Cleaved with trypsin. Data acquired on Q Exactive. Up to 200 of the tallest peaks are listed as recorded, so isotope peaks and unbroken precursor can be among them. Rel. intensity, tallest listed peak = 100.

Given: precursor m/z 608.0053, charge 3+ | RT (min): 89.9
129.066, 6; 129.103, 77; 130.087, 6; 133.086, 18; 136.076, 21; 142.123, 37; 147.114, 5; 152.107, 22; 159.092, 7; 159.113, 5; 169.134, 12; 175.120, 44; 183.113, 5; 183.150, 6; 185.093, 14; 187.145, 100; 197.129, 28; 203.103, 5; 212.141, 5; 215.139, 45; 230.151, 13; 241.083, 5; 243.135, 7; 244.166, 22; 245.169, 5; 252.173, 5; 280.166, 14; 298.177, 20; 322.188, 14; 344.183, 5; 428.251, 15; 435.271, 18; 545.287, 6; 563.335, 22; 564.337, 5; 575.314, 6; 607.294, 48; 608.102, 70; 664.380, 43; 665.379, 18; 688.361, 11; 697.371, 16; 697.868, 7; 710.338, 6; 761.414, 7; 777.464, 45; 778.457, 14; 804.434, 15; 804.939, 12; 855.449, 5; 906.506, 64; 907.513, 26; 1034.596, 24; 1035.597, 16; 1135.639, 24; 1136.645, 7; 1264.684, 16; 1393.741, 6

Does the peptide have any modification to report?
No reportable modification.

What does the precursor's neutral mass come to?
Take the m/z, subtract 1.00728, multiply what remains by 3, and you get 1820.994 Da.

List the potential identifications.
- LTTLEETKELTQIFR - confident

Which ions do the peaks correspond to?
a2 (187.145), y7 (906.506), y6 (777.464), b2 (215.139), y1 (175.120), y5 (664.380), b2-H2O (197.129), y7 isotope (907.513), y9 (1135.639), y8 (1034.596), y4 (563.335), b3-H2O (298.177), y5 isotope (665.379), y3 (435.271), y10 (1264.684), y11++ (697.371), y8 isotope (1035.597), y13++ (804.434), internal TT-H2O (185.093), y2 (322.188), internal TK (230.151), y13++ isotope (804.939), y11-H2O++ (688.361), internal LE (243.135), y11++ isotope (697.868), y9 isotope (1136.645), y11 (1393.741), internal TT (203.103), internal TLE (344.183), y4 isotope (564.337), internal TK-H2O (212.141)

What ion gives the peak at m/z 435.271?
That peak, m/z 435.271, is y3: the last 3 residues (IFR), charge 1+.